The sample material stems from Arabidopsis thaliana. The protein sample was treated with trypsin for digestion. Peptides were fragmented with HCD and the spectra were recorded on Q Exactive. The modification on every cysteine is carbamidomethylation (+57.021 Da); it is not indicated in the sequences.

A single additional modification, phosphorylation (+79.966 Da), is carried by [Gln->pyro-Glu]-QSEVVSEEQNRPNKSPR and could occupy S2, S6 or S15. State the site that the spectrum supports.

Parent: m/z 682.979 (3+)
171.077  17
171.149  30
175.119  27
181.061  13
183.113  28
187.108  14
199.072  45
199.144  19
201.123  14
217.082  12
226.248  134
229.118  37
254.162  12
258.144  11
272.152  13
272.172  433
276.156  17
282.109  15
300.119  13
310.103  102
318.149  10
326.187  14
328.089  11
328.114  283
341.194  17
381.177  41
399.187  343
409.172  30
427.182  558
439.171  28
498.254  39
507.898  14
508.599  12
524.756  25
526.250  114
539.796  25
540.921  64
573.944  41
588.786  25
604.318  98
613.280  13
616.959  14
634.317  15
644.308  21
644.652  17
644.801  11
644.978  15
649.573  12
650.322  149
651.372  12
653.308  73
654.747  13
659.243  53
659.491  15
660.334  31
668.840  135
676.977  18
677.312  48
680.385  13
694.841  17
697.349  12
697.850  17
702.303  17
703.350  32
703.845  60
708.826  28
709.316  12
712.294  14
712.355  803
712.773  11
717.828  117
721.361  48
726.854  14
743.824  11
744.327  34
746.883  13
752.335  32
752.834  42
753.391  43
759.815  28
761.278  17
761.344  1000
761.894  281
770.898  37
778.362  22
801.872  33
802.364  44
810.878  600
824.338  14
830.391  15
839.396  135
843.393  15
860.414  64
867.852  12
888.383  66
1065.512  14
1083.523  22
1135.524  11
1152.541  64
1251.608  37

The location is S15: [Gln->pyro-Glu]-QSEVVSEEQNRPNKS[Phospho]PR. Ion evidence (y3 at 439.171, y10^2+ at 653.308 and y11^2+ at 717.828) fits S15, not S6. b4 at 427.182, y12^2+ at 761.344 and y13^2+ at 810.878 can be explained by S15 but not by S2.

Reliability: firm, 99%
Annotated peaks:
mz,ion
171.077,a2
171.149,int(VV-28)
175.119,y1
181.061,b2-18
187.108,int(VS)
199.072,b2
199.144,int(VV)
201.123,int(EV-28)
217.082,int(SE)
229.118,int(EV)
254.162,y2-18
272.172,y2
300.119,a3
310.103,b3-18
328.114,b3
341.194,y3-98
399.187,a4
409.172,b4-18
427.182,b4
439.171,y3
498.254,a5
524.756,y8^2+
526.250,b5
539.796,y9-98^2+
573.944,y14^3+
588.786,y9^2+
604.318,y10-98^2+
613.280,b6
616.959,y15^3+
644.308,y10-18^2+
650.322,precursor-98^3+
653.308,y10^2+
668.840,y11-98^2+
676.977,precursor-18^3+
680.385,y6-98
708.826,y11-18^2+
709.316,y11-17^2+
712.355,y12-98^2+
717.828,y11^2+
752.335,y12-18^2+
752.834,y12-17^2+
761.344,y12^2+
761.894,y13-98^2+
778.362,y6
801.872,y13-18^2+
802.364,y13-17^2+
810.878,y13^2+
839.396,b15-98^2+
860.414,y14^2+
888.383,b15^2+